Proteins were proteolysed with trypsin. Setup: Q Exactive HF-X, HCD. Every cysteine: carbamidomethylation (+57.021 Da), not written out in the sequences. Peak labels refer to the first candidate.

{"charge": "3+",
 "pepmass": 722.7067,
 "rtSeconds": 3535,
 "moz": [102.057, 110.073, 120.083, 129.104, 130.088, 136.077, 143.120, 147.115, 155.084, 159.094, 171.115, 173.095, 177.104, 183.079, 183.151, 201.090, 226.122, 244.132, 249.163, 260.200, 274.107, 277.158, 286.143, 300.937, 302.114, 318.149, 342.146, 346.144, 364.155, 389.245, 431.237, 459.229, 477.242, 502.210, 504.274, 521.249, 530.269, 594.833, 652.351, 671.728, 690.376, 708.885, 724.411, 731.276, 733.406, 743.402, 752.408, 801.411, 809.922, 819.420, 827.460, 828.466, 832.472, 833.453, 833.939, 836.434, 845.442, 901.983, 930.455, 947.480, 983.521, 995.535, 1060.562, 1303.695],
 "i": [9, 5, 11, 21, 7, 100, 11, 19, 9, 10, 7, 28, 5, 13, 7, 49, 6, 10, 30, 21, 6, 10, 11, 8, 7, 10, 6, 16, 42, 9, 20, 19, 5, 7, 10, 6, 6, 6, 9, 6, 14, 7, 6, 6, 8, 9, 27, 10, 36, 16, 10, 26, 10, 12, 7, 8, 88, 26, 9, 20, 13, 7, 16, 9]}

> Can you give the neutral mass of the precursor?
Take the m/z, subtract 1.00728, multiply what remains by 3, and you get 2165.098 Da.

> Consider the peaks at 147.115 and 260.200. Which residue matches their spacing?
That is a gap of 113.085, so it matches leucine or isoleucine (L/I) (residue mass 113.084).

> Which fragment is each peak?
ion	m/z
y1 +K	147.115
y2 +L	260.200
y3 +E	389.245
y4 +D	504.274
y6 +SV	690.376
y7 +E	819.420
y8 +Q	947.480
y9 +I	1060.562
y10++ +K	594.833
y11 +D	1303.695
y11++	652.351
y12++ +I	708.885
y13++ +S	752.408
y14++ +D	809.922
y15++ +A	845.442
y16++ +I	901.983
y17++ +Y	983.521
b2 +EA	201.090
b3 +Y	364.155
b4 +I	477.242
y1-H2O	129.104
y1-NH3	130.088
y7-H2O	801.411
y8-NH3	930.455
y13-H2O++	743.402
y15-H2O++	836.434
b2-H2O	183.079
b3-H2O	346.144
b4-H2O	459.229
b5-H2O	530.269
a1	102.057
a2	173.095
internal-DK	244.132
internal-YI-CO	249.163
internal-ADS	274.107
internal-YI	277.158
imm. Y	136.077

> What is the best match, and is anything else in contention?
EAYIADSIDKIQESVDELK
Assignment confidence: 99%
Further peaks fit a co-eluting peptide: GLDYYVAMEAALK (2+), giving b2 171.115, b3 286.143, y7 733.406, y8 832.472, y9 995.535